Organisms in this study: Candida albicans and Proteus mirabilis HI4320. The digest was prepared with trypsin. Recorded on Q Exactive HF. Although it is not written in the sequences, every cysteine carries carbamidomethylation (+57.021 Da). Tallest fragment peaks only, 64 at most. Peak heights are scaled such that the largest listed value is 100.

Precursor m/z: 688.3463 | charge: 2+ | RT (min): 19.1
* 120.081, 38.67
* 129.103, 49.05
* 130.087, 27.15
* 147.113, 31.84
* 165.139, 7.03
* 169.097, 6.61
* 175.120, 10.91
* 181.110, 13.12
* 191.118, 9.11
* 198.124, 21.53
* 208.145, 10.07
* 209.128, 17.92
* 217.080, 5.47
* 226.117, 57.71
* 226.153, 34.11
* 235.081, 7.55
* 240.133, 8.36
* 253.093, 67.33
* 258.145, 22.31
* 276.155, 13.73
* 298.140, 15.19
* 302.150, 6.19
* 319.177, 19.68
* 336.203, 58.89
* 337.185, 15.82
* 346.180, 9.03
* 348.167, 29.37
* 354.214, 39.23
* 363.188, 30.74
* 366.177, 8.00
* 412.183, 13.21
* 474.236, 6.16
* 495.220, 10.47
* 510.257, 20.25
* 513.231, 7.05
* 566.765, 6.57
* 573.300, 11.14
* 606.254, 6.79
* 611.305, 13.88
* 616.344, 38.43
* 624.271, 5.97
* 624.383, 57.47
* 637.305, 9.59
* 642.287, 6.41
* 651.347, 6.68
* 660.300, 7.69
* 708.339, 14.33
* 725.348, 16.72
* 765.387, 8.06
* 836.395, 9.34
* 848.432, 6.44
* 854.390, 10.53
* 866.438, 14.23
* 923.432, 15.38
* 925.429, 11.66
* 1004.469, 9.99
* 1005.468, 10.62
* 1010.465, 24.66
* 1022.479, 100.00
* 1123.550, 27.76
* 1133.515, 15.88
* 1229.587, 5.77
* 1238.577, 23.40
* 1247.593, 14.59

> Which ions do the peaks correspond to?
147.11 y1
276.16 y2
363.19 y3
510.26 y4
611.31 y5
725.35 y6
854.39 y7
925.43 y8
1022.48 y9
1247.59 y11
226.15 b2
354.21 b3
651.35 b6
765.39 b7
866.44 b8
1229.59 b11
129.10 y1-H2O
130.09 y1-NH3
258.15 y2-H2O
1004.47 y9-H2O
1133.52 y10-NH3
566.77 y10-H2O++
208.15 b2-H2O
209.13 b2-NH3
336.20 b3-H2O
337.19 b3-NH3
848.43 b8-H2O
169.10 int PA
198.12 int PQ-CO
217.08 int SE
226.12 int PQ
298.14 int PAE
412.18 int PAEN
513.23 int PAENT
660.30 int PAENTF
120.08 immonium F
1005.47 y9-H2O 13C

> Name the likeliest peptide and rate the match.
  KPQPAENTFSEK - 99%

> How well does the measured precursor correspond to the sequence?
The expected m/z is 688.3462, making the error +0.1 ppm.

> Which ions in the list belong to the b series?
b2, b3, b6, b7, b8 and b11.